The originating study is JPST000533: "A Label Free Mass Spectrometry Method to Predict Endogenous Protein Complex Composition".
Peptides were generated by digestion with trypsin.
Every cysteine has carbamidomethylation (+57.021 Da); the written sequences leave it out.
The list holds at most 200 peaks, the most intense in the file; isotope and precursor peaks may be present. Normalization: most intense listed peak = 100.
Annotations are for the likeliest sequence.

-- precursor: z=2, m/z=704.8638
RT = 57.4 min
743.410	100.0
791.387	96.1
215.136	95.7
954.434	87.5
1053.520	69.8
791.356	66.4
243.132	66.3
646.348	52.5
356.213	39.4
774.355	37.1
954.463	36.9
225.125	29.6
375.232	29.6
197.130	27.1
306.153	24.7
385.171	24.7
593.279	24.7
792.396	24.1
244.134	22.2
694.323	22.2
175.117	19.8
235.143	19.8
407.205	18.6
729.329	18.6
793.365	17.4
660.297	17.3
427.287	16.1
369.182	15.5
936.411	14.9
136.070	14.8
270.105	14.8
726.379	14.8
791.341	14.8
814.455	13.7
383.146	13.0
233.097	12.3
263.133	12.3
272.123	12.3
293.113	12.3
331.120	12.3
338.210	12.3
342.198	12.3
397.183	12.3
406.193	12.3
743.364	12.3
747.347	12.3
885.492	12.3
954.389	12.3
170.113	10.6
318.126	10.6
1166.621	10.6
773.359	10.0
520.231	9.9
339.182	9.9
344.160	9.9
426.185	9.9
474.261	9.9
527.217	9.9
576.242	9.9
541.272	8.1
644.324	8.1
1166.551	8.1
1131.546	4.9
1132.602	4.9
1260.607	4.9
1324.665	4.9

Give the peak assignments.
175.117 is y1; 306.153 is y2; 407.205 is y3; 593.279 is y5; 694.323 is y6; 791.356 is y7; 954.434 is y8; 1053.520 is y9; 243.132 is b2; 356.213 is b3; 576.242 is y5-NH3; 773.359 is y7-H2O; 774.355 is y7-NH3; 936.411 is y8-H2O; 225.125 is b2-H2O; 338.210 is b3-H2O; 215.136 is a2; 385.171 is internal PTGE; 244.134 is b2 isotope

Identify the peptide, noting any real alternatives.
ELIVYPTGETMR (99%)

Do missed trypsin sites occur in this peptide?
None.

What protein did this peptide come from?
GDSL esterase/lipase ESM1 (ESM1, Q9LJG3), residues 355 to 366; it is shared, with other genes numbering 3.